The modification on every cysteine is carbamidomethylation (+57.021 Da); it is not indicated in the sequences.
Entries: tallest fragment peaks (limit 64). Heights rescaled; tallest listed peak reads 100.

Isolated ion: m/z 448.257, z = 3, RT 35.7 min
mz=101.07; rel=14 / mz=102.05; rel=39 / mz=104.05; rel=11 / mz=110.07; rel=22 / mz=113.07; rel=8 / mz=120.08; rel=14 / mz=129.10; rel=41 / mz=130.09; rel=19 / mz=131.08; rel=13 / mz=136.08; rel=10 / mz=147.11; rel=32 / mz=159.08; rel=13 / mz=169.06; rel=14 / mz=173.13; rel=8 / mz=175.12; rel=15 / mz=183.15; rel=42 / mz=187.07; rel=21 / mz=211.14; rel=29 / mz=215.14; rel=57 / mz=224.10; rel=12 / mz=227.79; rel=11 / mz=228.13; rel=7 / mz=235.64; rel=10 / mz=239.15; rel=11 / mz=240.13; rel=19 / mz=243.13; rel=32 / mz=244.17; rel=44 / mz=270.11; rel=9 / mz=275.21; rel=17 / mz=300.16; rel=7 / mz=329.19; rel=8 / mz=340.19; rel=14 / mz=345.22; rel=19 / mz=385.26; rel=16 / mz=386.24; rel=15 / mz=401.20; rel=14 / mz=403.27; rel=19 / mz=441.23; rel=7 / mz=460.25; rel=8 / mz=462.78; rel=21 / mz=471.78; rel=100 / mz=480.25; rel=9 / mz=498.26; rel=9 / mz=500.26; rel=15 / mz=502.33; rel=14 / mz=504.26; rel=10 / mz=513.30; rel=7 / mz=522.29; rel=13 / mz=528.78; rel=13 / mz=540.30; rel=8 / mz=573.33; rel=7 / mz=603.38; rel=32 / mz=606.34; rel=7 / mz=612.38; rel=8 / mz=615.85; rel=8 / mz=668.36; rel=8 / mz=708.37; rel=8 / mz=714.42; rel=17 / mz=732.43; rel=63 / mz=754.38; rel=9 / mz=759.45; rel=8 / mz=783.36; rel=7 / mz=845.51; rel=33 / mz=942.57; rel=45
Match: IEGTPLETVQKK
ID confidence: 0.99
PTMs: none; Calculated monoisotopic mass: 1341.7504 Da; Explained intensity: 71%; Bond coverage: 10 of 11; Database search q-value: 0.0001; From protein: NADH dehydrogenase [ubiquinone] 1 beta subcomplex subunit 3 (Ndufb3, Q9CQZ6); Residues: 30-41; Species: Mus musculus
Peak assignments: 101.07 [Imm-Q], 102.05 [Imm-E], 129.10 [y1-H2O], 130.09 [y1-NH3], 131.08 [int(GT-CO)], 147.11 [y1], 159.08 [int(GT)], 169.06 [int(EG-H2O)], 183.15 [int(PL-CO)], 187.07 [int(EG)], 211.14 [int(PL)], 215.14 [a2], 228.13 [int(VQ)], 243.13 [b2], 275.21 [y2], 300.16 [b3], 340.19 [int(PLE)], 385.26 [y3-H2O], 386.24 [y3-NH3], 401.20 [b4], 403.27 [y3], 441.23 [int(TPLE)], 462.78 [y8-H2O++], 471.78 [y8++], 480.25 [b5-H2O], 498.26 [b5], 502.33 [y4], 513.30 [y9-H2O++], 540.30 [int(PLETV)], 603.38 [y5], 606.34 [y11-H2O++], 668.36 [int(PLETVQ)], 714.42 [y6-H2O], 732.43 [y6], 845.51 [y7], 942.57 [y8]

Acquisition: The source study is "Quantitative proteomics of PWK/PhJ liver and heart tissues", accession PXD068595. This sample is of Mus musculus origin. The sample: strain: PWK/PhJ; material: heart. The peptides result from digestion with trypsin. Instrument: Orbitrap Exploris 480; fragmentation: HCD.